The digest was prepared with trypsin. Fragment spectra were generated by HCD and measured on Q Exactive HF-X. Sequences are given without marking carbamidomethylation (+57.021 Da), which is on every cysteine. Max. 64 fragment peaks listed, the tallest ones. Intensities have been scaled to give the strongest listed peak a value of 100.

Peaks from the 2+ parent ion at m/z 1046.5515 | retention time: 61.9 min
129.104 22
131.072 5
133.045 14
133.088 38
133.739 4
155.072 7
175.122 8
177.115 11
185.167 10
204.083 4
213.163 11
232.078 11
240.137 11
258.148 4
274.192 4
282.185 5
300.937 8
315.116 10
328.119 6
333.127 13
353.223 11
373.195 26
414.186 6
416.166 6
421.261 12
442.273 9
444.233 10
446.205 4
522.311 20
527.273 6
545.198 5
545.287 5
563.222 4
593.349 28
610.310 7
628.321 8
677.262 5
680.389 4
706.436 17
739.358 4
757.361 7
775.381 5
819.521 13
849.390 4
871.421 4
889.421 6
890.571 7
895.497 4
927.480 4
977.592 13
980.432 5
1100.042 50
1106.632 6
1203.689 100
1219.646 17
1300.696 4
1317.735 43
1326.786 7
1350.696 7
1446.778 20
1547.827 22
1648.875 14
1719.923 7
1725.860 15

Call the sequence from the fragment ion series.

The 2+ precursor at m/z 1046.5515 corresponds to a neutral mass of 2091.088 Da.

y series, read from the C-terminus, beginning at water plus a proton (19.018):
y1 175.122: +156.104 = R
y2 274.192: +99.070 = V
y3 421.261: +147.069 = F
y4 522.311: +101.050 = T
y5 593.349: +71.038 = A
y6 706.436: +113.087 = L/I
y7 819.521: +113.085 = L/I
y9 977.592: +158.071 = a gap (could be A + S, or G + T, in either order)
y10 1106.632: +129.040 = E
y11 1203.689: +97.057 = P
y12 1317.735: +114.046 = N
y13 1446.778: +129.043 = E
y14 1547.827: +101.049 = T
y15 1648.875: +101.048 = T
y16 1719.923: +71.048 = A
The whole peptide (MH+) lies 372.17 above the last y ion, matching perhaps W + W

b ions in order from the N-terminus, measured from a proton (1.007):
b2 213.163: +212.156 = a gap (could be L/I + V, in either order)
b3 373.195: +160.032 = C(+57.02)
b4 444.233: +71.038 = A
b5 545.287: +101.054 = T
b7 775.381: +230.094 = a gap (could be E + T, or M + V, in either order)
b8 889.421: +114.040 = N

Sequence with mass gaps: <212.156>CATTENPE<158.071>LLATFVR. Any L could be I.

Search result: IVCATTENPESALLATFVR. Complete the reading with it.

IV weighs 212.152, for the gap of 212.156.
SA weighs 158.069, for the gap of 158.071.
The whole peptide comes to 2091.067 Da, against 2091.088 measured.

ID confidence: almost certain, 99%
Peak annotations: 133.045 (Imm-C(cam)), 175.122 (y1), 185.167 (a2), 204.083 (CA-CO internal), 213.163 (b2), 232.078 (CA internal), 274.192 (y2), 315.116 (CAT-H2O internal), 333.127 (CAT internal), 373.195 (b3), 421.261 (y3), 444.233 (b4), 522.311 (y4), 527.273 (b5-H2O), 545.287 (b5), 593.349 (y5), 628.321 (b6-H2O), 706.436 (y6), 757.361 (b7-H2O), 775.381 (b7), 819.521 (y7), 889.421 (b8), 977.592 (y9), 1106.632 (y10), 1203.689 (y11), 1300.696 (y12-NH3), 1317.735 (y12), 1446.778 (y13), 1547.827 (y14), 1648.875 (y15), 1719.923 (y16)